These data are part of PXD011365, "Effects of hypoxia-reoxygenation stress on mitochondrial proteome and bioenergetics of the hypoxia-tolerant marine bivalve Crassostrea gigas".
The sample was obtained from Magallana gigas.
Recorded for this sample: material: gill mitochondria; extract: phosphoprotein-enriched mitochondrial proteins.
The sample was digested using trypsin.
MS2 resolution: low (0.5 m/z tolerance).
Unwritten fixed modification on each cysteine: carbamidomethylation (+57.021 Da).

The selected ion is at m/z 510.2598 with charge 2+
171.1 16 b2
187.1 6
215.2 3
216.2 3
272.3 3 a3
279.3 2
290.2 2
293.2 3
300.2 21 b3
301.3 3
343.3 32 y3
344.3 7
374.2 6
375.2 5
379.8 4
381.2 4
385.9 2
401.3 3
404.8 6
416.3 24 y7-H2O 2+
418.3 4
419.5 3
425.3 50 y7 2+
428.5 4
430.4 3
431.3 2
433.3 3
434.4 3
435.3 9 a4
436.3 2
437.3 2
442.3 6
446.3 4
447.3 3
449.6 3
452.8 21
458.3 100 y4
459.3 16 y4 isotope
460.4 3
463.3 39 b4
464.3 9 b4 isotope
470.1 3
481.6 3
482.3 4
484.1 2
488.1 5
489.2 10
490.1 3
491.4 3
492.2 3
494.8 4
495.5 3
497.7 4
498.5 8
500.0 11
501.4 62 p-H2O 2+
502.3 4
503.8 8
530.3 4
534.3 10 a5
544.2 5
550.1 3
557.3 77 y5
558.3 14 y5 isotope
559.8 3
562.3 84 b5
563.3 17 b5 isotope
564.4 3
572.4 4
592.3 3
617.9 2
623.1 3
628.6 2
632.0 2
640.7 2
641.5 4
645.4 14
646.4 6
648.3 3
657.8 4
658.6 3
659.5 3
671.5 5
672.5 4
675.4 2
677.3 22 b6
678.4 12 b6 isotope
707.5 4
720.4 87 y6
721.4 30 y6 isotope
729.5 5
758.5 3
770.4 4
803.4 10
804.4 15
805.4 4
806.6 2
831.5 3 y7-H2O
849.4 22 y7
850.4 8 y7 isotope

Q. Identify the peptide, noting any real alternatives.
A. GLEYVDPAR
Confidence: 0.99

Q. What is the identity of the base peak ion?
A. m/z 458.3 corresponds to y4, i.e. the last 4 residues (DPAR), charge 1+.